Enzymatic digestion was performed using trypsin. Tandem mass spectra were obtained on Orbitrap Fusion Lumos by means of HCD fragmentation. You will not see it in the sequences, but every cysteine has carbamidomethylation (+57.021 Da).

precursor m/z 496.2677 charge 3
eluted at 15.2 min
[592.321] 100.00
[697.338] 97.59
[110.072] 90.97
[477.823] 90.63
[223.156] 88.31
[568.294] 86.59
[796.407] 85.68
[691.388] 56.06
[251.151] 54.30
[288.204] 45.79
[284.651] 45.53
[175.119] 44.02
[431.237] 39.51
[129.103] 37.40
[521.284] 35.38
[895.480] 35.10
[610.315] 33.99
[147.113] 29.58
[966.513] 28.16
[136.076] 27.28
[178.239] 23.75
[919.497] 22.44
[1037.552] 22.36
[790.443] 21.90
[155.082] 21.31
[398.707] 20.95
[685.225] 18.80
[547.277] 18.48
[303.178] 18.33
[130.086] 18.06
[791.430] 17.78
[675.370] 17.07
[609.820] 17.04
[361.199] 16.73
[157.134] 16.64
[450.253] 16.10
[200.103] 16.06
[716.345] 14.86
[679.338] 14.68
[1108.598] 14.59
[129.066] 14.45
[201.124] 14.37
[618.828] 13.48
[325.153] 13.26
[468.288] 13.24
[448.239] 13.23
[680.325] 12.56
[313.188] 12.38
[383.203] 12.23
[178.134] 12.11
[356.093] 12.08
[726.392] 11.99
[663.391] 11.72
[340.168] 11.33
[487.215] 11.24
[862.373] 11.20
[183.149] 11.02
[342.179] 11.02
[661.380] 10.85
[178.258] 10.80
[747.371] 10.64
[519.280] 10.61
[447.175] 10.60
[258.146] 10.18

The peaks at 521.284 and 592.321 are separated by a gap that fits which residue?
The gap is 71.037, which matches alanine (A), residue mass 71.037.

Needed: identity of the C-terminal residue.
Arginine (R).

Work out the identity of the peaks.
ion	m/z
y1	175.119
y2	303.178
y3	431.237
y4	568.294
y4++	284.651
y5	697.338
y6	796.407
y6++	398.707
y7	895.480
y7++	448.239
y8	966.513
y9	1037.552
y9++	519.280
y10	1108.598
y11++	618.828
y12++	675.370
b2	251.151
b4	450.253
b5	521.284
b6	592.321
b7	691.388
b9	919.497
y5-H2O++	340.168
y11-H2O++	609.820
y11-NH3++	610.315
b3-H2O	361.199
a2	223.156
a7	663.391
internal QA	200.103
internal IQA	313.188
internal QAAA	342.179
Imm-H	110.072

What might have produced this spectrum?
1. HIQAAAVVEHQQR (prob. 0.99)

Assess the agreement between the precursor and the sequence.
Calculation gives m/z 496.2673, hence an error of +0.8 ppm.

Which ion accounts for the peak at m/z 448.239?
m/z 448.239 = y7++; the last 7 residues (VVEHQQR), charge 2+.

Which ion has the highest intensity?
The signal at m/z 592.321 corresponds to b6, namely the first 6 residues (HIQAAA), charge 1+.